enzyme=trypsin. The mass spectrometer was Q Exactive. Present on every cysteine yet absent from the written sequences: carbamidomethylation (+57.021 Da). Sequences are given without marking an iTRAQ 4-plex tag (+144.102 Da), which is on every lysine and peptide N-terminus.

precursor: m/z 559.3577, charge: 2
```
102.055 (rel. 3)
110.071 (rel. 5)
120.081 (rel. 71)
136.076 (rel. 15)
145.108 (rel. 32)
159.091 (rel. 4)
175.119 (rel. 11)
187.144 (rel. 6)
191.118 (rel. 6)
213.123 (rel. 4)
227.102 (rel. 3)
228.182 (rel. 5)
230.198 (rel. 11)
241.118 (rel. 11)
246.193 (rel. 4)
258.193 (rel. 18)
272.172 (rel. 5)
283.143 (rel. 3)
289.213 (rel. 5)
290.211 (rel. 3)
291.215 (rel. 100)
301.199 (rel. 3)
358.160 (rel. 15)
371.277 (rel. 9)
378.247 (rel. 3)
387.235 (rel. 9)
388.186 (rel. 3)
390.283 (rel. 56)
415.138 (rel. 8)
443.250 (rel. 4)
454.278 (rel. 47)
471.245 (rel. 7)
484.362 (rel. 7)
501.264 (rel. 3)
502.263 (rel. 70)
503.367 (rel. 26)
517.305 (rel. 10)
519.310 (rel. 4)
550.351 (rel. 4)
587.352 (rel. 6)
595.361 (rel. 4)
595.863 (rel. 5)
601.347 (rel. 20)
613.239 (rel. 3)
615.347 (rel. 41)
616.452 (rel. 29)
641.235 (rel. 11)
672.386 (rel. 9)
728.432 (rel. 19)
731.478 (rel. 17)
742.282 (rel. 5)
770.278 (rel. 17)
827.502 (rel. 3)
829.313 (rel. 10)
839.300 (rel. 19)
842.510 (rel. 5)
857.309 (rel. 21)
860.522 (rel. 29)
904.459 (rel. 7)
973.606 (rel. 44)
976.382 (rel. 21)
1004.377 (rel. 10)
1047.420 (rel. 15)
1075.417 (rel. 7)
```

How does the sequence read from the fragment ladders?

The precursor at m/z 559.3577 with charge 2+ has a neutral mass of 1116.701 Da.

y ladder from the C-terminus, baseline water + proton = 19.018:
y1 291.215: +272.197 = K(+144.10)
y2 390.283: +99.068 = V
y3 503.367: +113.084 = L/I
y4 616.452: +113.085 = L/I
y5 731.478: +115.026 = D
y6 860.522: +129.044 = E
Subtracting the last y ion from MH+: 257.19 = L/I with the terminal +144.10

Stepping through the b ions from the N-terminus, beginning from a proton (1.007):
b1 258.193: +257.186 = L/I with the terminal +144.10
b2 387.235: +129.042 = E
b3 502.263: +115.028 = D
b4 615.347: +113.084 = L/I
b5 728.432: +113.085 = L/I
b6 827.502: +99.070 = V
MH+ minus water minus the last b ion: 272.20 = K(+144.10)

matched_peptide = LEDLIVK; calculated_mass = 1116.700 Da. The masses do not tell L from I, so that choice is not read from the ladders.

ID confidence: near certain
Marked peaks: imm. E (102.055) | tag ion (145.108) | a1 (230.198) | b1 (258.193) | y1 (291.215) | internal EDL (358.160) | b2 (387.235) | y2 (390.283) | internal EDLI (471.245) | b3 (502.263) | y3 (503.367) | precursor-H2O++ (550.351) | a4 (587.352) | b4 (615.347) | y4 (616.452) | b5 (728.432) | y5 (731.478) | b6 (827.502) | y6-H2O (842.510) | y6 (860.522)